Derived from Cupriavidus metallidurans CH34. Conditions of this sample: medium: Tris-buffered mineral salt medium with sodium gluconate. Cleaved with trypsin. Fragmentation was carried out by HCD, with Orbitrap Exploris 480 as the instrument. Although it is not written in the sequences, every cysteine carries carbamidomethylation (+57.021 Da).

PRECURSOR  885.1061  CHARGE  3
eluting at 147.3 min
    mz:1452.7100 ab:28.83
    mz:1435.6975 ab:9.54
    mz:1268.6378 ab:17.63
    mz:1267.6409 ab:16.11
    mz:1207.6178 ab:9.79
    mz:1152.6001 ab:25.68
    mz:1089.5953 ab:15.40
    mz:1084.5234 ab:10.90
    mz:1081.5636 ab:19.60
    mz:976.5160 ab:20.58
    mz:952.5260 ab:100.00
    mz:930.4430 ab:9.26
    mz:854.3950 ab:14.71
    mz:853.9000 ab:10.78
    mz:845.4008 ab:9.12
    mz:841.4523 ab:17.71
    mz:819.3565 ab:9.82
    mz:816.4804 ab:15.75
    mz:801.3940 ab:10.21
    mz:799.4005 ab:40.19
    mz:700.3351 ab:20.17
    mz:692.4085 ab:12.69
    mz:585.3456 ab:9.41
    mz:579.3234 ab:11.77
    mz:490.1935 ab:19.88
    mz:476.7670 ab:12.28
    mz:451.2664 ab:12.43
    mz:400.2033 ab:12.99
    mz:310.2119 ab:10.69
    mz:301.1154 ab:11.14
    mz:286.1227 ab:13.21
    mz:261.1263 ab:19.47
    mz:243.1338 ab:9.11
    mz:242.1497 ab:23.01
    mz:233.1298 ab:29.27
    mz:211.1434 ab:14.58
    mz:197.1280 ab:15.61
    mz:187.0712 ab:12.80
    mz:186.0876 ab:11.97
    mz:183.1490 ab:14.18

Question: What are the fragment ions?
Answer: {"183.1490": "int. PI-CO", "186.0876": "int. GQ", "187.0712": "int. DA", "197.1280": "b2-CH4SO+", "211.1434": "int. PI", "233.1298": "a2+", "242.1497": "int. LQ", "261.1263": "b2+", "301.1154": "int. GQD", "310.2119": "int. PIV", "451.2664": "y3+", "476.7670": "y7++", "490.1935": "b5+", "579.3234": "y4+", "692.4085": "y5+", "700.3351": "b7+", "799.4005": "b8+", "930.4430": "b9+", "952.5260": "y7+", "1081.5636": "y8+", "1084.5234": "b11-H2O+", "1152.6001": "y9+", "1267.6409": "y10+", "1268.6378": "y10+ 13C", "1435.6975": "y12-NH3+", "1452.7100": "y12+"}

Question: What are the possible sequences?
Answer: M[Oxidation]LGGDPIVMATVGQDAEPYLQYLR (prob. 99%)

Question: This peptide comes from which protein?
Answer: Carbohydrate kinase, PfkB family (Rmet_3069, Q1LIT5), residues 59 to 82.

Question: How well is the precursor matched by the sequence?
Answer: Error +1.4 ppm vs. calculated m/z 885.1049.

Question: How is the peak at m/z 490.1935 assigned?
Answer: Ion b5+ is the peak at m/z 490.1935: the first 5 residues (MLGGD), charge 1+.